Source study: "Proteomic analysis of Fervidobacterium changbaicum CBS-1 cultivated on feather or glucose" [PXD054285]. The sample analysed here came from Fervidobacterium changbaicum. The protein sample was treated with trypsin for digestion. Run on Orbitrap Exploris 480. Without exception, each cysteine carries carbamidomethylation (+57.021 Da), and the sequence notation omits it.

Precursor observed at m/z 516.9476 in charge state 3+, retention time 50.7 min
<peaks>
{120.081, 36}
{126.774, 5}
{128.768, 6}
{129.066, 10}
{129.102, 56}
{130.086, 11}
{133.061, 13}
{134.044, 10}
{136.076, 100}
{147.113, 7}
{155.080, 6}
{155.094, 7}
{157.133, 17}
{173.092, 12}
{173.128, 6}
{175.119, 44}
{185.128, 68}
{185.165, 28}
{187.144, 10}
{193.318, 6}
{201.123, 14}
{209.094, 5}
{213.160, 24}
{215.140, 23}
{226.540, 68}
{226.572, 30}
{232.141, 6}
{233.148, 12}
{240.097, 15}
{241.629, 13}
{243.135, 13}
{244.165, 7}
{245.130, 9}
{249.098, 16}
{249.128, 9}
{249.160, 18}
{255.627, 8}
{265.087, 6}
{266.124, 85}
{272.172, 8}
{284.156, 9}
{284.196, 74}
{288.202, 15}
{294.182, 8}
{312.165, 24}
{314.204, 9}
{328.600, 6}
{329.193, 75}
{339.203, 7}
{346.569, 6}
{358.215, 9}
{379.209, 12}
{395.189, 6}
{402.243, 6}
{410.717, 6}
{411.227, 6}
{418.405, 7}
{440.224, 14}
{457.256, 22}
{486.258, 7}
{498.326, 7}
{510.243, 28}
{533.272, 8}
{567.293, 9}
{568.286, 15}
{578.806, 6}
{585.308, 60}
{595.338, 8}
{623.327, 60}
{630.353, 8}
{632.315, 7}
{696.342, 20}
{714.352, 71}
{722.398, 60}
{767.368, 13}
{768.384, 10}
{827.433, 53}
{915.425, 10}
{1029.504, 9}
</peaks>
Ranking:
#1 HQPFLVIEQQPGR | 0.99
Mods: none; Precursor error: +0.1 ppm; Intensity explained: 49%; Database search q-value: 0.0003; Protein match: Beta-galactosidase (CBS1_01795, A0AAE6CD26); Protein's organism: Fervidobacterium changbaicum; Measured neutral mass: 1547.821 Da; Residues whose order the peaks leave open: H1-Q2, P3-F4
Fragment annotation:
175.119	y1
232.141	y2
329.193	y3
457.256	y4
585.308	y5
714.352	y6
827.433	y7
266.124	b2
510.243	b4
255.627	b4^2
623.327	b5
312.165	b5^2
722.398	b6
440.224	y4-17
568.286	y5-17
696.342	y6-18
249.098	b2-17
595.338	a5
155.080	int. PG
185.165	int. LV-28
213.160	int. LV
215.140	int. IE-28
243.135	int. IE
245.130	int. PF
120.081	imm F